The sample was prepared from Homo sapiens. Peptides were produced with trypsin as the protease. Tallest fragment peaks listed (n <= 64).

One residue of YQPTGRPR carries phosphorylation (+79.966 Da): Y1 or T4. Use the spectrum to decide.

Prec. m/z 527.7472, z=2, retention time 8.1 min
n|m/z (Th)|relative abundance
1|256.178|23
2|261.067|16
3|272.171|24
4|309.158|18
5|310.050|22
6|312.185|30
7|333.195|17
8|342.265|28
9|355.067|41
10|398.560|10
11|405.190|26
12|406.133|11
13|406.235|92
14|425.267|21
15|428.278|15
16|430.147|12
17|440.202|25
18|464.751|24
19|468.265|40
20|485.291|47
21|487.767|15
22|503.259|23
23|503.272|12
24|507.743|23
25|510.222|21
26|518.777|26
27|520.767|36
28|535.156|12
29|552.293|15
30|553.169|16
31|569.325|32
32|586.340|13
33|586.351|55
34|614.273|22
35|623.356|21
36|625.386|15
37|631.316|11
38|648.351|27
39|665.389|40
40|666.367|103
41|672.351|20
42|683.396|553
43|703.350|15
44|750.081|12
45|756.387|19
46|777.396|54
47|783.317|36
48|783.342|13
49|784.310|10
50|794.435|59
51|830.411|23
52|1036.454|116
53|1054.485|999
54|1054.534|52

Modification at Y1 explains y(7)++ at 406.235, y(5) at 586.340 and y(6) at 683.396; modification at T4 does not. The peptide is Y(ph)QPTGRPR, with the modification on Y1.

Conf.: high
Peaks accounted for:
m/z 272.171: y(2)
m/z 333.195: y(6)-H2O++
m/z 355.067: b(2)-NH3
m/z 406.235: y(7)++
m/z 428.278: y(3)
m/z 468.265: y(4)-NH3
m/z 485.291: y(4)
m/z 553.169: b(4)-NH3
m/z 569.325: y(5)-NH3
m/z 586.340: y(5)
m/z 665.389: y(6)-H2O
m/z 666.367: y(6)-NH3
m/z 683.396: y(6)
m/z 783.317: b(6)
m/z 794.435: y(7)-NH3
m/z 1054.485: precursor